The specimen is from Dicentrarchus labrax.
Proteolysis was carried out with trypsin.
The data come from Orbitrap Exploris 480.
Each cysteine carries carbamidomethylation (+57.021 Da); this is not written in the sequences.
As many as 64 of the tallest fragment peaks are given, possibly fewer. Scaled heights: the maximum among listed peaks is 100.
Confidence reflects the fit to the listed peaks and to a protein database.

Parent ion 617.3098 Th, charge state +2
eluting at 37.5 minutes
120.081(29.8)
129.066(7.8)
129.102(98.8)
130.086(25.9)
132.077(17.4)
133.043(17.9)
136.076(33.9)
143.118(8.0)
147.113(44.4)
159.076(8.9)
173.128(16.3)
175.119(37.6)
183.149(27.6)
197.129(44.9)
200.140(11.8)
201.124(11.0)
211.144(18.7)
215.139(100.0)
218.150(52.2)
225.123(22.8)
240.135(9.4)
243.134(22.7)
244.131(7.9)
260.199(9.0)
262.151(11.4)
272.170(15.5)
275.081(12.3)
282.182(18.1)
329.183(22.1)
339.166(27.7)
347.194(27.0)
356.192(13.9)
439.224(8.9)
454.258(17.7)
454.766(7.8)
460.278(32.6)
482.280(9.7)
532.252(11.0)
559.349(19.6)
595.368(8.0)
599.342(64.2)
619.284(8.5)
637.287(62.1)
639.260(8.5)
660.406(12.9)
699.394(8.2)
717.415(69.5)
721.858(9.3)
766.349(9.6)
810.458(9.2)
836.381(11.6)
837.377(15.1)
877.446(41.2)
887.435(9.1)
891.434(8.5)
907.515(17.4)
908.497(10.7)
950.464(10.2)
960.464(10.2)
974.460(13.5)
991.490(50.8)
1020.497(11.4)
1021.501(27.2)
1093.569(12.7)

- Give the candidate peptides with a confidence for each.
  1. ELNCGTVLEAK [0.99]

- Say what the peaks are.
  a2 (215.139), y1-H2O (129.102), y7 (717.415), y2 (218.150), y9 (991.490), y1 (147.113), y8 (877.446), y4 (460.278), b3-H2O (339.166), y3 (347.194), y1-NH3 (130.086), b2-H2O (225.123), b2 (243.134), a3 (329.183), y5 (559.349), Imm-C(cam) (133.043), y9-NH3 (974.460), int. NC (275.081), y2-H2O (200.140), y2-NH3 (201.124), b8 (887.435), int. GT (159.076), y8 2+ (439.224)